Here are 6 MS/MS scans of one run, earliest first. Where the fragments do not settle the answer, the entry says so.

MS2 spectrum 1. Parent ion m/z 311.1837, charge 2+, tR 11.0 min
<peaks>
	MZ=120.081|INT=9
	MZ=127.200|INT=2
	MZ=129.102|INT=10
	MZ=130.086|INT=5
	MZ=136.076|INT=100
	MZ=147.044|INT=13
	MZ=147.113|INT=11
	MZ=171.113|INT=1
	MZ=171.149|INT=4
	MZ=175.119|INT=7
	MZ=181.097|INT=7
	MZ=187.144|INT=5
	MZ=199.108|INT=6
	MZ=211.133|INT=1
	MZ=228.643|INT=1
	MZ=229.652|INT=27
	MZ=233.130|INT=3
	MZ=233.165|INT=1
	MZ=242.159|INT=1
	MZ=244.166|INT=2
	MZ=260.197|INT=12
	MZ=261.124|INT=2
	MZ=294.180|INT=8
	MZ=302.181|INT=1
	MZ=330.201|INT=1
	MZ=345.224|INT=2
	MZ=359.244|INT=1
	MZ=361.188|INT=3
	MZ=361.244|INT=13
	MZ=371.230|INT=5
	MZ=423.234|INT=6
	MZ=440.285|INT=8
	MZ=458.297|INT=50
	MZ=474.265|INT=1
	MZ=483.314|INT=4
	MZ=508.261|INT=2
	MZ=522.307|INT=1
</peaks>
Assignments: nothing assigned
Peptide matches: not identified
Neutral mass: 620.353 Da

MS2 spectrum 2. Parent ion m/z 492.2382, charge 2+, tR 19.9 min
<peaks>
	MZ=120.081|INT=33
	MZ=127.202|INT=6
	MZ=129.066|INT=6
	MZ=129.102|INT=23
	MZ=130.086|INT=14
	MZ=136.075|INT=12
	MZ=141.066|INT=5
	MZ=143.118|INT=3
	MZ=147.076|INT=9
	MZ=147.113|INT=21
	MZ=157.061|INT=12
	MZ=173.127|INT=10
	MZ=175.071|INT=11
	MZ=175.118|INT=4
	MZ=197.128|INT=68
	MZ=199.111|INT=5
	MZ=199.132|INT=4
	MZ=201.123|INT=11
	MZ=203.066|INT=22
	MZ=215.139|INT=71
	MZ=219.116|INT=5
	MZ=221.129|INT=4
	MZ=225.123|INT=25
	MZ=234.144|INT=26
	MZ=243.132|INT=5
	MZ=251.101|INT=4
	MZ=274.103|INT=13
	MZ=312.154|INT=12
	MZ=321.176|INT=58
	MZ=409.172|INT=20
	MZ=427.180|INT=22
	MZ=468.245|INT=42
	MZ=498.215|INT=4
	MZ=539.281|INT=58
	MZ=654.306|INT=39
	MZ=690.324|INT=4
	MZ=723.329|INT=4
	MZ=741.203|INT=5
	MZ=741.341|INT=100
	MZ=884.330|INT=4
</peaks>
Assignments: nothing assigned
Peptide matches: no reliable match
Neutral mass: 982.462 Da

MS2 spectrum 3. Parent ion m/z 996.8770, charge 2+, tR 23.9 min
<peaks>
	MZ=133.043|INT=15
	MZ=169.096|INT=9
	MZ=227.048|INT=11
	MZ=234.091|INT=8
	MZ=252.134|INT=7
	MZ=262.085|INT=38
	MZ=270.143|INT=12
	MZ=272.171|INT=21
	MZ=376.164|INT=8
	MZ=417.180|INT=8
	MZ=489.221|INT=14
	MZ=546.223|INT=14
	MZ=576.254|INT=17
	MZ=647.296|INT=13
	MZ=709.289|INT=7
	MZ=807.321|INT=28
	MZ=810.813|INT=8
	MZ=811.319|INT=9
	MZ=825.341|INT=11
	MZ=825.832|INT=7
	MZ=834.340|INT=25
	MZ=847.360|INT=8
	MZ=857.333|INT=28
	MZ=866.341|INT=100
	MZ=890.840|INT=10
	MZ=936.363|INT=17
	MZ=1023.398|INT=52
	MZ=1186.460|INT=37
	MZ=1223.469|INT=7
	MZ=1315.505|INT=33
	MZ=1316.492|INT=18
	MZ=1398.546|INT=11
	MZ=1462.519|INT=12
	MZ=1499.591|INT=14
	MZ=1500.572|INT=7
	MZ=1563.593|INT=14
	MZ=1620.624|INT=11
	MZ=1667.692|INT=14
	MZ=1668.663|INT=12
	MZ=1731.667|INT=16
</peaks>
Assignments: nothing assigned
Peptide matches: no peptide assigned
Neutral mass: 1991.739 Da

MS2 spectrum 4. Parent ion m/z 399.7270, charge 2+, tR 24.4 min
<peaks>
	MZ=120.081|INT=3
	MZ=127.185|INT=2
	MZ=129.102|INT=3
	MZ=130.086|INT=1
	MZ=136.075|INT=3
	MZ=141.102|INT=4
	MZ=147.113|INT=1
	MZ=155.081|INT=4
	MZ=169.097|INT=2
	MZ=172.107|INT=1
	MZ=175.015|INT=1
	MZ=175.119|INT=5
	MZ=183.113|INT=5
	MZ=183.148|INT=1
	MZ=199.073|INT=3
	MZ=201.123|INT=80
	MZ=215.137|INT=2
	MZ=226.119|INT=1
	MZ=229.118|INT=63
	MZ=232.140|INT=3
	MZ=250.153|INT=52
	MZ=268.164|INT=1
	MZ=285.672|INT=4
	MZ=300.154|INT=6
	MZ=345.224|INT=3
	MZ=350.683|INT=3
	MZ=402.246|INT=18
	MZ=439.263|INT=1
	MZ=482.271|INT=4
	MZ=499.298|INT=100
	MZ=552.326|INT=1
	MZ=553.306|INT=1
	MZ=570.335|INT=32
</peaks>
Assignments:
- 175.12: y1
- 232.14: y2
- 345.22: y3
- 402.25: y4
- 499.30: y5
- 250.15: y5^2
- 570.34: y6
- 285.67: y6^2
- 229.12: b2
- 300.15: b3
- 482.27: y5-NH3
- 553.31: y6-NH3
- 201.12: a2
- 141.10: internal AP-CO
- 155.08: internal PG
- 169.10: internal AP
- 226.12: internal APG
- 268.16: internal PGI
Peptide matches:
- DLAPGIGR: fairly high, 95%
Precursor error: -0.1 ppm; From protein: Large ribosomal subunit protein eL6 (RPL6, A0A2B4S5U2); Location: 11-18; Neutral mass: 797.439 Da

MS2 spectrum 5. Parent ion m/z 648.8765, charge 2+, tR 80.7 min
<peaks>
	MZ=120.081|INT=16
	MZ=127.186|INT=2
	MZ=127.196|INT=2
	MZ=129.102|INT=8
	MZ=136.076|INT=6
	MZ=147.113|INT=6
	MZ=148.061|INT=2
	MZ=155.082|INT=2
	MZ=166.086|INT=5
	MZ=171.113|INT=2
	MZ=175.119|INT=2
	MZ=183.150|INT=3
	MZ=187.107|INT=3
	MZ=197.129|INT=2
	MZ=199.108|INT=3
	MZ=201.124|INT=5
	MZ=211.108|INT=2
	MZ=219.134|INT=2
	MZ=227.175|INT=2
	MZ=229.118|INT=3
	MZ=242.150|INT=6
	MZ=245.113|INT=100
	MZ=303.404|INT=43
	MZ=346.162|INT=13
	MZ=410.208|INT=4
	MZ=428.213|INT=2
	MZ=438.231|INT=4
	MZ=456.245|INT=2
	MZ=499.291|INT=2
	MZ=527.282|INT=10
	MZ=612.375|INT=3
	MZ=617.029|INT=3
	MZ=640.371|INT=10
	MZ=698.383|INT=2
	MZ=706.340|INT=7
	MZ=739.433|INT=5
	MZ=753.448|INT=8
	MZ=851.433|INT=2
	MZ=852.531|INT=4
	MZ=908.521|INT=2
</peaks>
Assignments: nothing assigned
Peptide matches: no peptide assigned
Neutral mass: 1295.738 Da

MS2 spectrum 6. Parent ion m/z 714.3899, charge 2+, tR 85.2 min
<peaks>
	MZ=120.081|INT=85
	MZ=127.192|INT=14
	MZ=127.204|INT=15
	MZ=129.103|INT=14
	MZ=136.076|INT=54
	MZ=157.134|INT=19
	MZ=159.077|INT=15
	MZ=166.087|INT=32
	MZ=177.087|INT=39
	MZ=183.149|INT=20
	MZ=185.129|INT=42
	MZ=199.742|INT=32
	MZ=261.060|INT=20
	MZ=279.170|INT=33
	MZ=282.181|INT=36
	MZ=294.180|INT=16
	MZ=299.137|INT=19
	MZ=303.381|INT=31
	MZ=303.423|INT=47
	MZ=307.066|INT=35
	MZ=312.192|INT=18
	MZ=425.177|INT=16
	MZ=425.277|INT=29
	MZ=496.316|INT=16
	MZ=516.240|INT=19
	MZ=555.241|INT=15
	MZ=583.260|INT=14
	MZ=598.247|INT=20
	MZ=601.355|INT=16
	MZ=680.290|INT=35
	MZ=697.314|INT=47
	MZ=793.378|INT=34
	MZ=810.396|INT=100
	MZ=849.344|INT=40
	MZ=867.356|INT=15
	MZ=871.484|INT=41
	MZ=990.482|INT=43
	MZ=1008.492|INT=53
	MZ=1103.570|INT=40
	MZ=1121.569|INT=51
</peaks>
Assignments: nothing assigned
Peptide matches: none found
Neutral mass: 1426.765 Da

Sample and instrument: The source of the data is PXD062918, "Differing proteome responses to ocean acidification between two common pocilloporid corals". Organism(s): Stylophora pistillata. Sample conditions: material: whole body tissue; treatment: seawater pCO2 ~480 ppm (control); time: 62 days; medium: seawater at 28 C; method: Q Exactive HF, label-free. Digestion: trypsin. The data were collected using HCD fragmentation.